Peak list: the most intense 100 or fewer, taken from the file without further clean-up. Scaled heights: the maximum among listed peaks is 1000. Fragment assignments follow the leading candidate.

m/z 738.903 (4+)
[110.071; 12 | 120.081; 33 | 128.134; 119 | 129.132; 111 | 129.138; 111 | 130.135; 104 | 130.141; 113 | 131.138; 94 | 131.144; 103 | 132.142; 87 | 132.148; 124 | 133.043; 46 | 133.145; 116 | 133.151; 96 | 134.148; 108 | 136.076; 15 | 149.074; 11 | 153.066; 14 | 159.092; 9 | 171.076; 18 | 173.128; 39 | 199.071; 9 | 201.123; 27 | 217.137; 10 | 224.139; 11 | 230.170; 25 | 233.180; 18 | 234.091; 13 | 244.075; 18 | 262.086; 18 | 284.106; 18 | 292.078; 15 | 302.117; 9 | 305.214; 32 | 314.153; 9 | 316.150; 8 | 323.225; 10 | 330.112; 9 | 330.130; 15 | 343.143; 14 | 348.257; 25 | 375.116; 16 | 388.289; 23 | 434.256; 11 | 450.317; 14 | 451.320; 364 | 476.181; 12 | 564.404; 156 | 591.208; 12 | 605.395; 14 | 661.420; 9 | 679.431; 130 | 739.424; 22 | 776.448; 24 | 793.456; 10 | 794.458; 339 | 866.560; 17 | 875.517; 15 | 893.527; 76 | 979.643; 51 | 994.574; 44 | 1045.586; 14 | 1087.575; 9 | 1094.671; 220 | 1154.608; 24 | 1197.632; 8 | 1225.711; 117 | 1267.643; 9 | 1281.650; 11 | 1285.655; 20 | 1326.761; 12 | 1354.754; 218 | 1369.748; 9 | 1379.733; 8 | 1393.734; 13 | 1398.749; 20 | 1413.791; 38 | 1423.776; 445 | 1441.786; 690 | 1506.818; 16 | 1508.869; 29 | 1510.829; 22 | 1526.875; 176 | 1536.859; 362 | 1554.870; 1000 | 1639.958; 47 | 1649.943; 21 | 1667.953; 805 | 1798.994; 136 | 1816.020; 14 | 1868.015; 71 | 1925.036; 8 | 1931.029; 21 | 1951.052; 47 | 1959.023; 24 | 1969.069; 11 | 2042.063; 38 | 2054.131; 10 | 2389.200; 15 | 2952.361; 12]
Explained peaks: 451.320 = y1 | 564.404 = y2 | 679.431 = y3 | 794.458 = y4 | 893.527 = y5 | 994.574 = y6 | 1154.608 = y7 | 1285.655 = y8 | 434.256 = b1 | 866.560 = b2 | 979.643 = b3 | 1094.671 = b4 | 1225.711 = b5 | 1354.754 = b6 | 1441.786 = b7 | 1554.870 = b8 | 1667.953 = b9 | 1798.994 = b10 | 1959.023 = b11 | 2389.200 = b15 | 661.420 = y3-H2O | 776.448 = y4-H2O | 875.517 = y5-H2O | 1267.643 = y8-H2O | 1423.776 = b7-H2O | 1536.859 = b8-H2O | 1649.943 = b9-H2O | 2042.063 = b12-H2O | 1326.761 = a6 | 1413.791 = a7 | 1526.875 = a8 | 1639.958 = a9 | 1931.029 = a11 | 173.128 = int(SL-CO) | 201.123 = int(SL) | 234.091 = int(C[Carbamidomethyl]T-CO) | 244.075 = int(C[Carbamidomethyl]T-H2O) | 262.086 = int(C[Carbamidomethyl]T) | 292.078 = int(MC[Carbamidomethyl]) | 316.150 = int(TVD) | 330.130 = int(VDD) | 476.181 = int(C[Carbamidomethyl]TVD) | 133.043 = imm C(cam) | 305.214 = tag ion | 128.134 = tag reporter | 129.132 = tag reporter | 129.138 = tag reporter | 130.135 = tag reporter | 130.141 = tag reporter | 131.138 = tag reporter | 131.144 = tag reporter | 132.142 = tag reporter | 132.148 = tag reporter | 133.145 = tag reporter | 133.151 = tag reporter | 134.148 = tag reporter
Interpretation: [TMTpro]-EK[TMTpro]IDMESLLMC[Carbamidomethyl]TVDDLK[TMTpro]
Estimated probability: 99%
Formula: C109[13C]21H221N23[15N]6O40S3
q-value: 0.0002
Organism: Rattus norvegicus
Precursor neutral mass: 2951.583 Da

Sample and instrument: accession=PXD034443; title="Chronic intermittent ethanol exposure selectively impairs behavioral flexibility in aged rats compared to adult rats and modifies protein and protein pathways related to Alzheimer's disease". Taxon: Rattus norvegicus. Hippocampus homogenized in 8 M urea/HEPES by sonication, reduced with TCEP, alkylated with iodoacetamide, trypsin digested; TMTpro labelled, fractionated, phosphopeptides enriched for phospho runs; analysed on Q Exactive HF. Conditions of this sample: material: hippocampus; time: aged (70 weeks old at start); tmt mix: ethanol gavage and water gavage rats; fraction: 4. The digestion used trypsin. Data acquired on Q Exactive HF.